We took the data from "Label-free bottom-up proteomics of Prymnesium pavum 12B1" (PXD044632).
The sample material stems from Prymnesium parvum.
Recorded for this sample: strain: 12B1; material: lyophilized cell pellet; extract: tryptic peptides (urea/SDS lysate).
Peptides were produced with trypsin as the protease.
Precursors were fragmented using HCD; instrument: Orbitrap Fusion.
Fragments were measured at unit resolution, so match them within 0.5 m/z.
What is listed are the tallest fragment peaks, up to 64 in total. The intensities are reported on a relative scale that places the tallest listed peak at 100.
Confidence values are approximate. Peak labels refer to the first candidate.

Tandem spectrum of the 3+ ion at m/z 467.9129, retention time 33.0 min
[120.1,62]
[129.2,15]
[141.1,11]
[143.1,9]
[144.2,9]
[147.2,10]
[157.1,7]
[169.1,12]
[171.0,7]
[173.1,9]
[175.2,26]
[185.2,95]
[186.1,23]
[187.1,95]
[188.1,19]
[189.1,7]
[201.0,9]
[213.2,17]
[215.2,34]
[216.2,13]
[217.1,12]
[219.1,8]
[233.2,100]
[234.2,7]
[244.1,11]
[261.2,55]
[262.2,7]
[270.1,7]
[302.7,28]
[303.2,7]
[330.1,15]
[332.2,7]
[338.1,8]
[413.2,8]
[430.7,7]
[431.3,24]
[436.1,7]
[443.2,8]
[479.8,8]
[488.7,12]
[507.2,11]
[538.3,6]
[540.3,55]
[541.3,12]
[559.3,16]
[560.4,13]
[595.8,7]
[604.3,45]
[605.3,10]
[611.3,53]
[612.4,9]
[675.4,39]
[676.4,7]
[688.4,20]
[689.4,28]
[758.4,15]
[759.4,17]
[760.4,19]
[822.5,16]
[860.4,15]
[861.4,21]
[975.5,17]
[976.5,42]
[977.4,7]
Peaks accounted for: 175.2: y1; 303.2: y2; 431.3: y3; 559.3: y4; 688.4: y5; 759.4: y6; 860.4: y7; 430.7: y7++; 975.5: y8; 488.7: y8++; 595.8: y10++; 213.2: b2; 157.1: y1-H2O; 185.2: a2; 413.2: b8-H2O++ or y3-H2O
What it could be: {"LVDVDTAEQQKR": 0.99}
Modifications: none; Elemental formula: C58H100N18O22; Theoretical neutral mass: 1400.7260 Da; Matched intensity: 22%; Backbone bonds with an ion: 9 of 11; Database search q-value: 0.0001